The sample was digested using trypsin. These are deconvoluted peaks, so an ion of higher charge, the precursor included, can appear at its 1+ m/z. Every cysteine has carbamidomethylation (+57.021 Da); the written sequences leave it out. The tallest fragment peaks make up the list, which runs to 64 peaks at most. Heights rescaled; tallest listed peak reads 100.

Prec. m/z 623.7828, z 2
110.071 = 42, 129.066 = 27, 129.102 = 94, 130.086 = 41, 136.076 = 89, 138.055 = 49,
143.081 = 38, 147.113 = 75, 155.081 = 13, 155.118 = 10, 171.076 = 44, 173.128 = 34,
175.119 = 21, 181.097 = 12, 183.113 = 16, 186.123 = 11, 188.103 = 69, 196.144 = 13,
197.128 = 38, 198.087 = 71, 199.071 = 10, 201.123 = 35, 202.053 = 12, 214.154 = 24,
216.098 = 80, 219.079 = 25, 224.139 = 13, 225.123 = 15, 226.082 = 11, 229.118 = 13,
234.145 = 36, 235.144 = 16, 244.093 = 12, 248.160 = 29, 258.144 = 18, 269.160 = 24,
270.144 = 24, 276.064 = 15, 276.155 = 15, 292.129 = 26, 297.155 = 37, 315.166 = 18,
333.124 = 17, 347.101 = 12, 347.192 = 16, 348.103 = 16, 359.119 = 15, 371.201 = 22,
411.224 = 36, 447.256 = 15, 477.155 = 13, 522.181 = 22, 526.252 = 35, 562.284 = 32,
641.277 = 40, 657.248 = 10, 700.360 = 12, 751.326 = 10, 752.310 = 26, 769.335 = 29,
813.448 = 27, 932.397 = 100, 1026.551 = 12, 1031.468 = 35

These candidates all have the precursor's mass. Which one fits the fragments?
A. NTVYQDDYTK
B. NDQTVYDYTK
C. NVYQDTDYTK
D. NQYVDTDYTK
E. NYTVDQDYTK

Select A (NTVYQDDYTK). How many b and y ions does each candidate match? 10 for A, 4 for B, 4 for C, 4 for D and 5 for E.

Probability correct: 99%
Ions assigned:
129.102: y1-18
130.086: y1-17
136.076: imm(Y)
147.113: y1
173.128: internal TV-28
183.113: internal TV-18
188.103: a2
198.087: b2-18
199.071: b2-17
201.123: internal TV
216.098: b2
244.093: internal QD
248.160: y2
292.129: internal YQ
297.155: b3-18
315.166: b3
359.119: internal QDD
411.224: y3
522.181: internal YQDD
526.252: y4
641.277: y5
751.326: y6-18
752.310: y6-17
769.335: y6
932.397: y7
1031.468: y8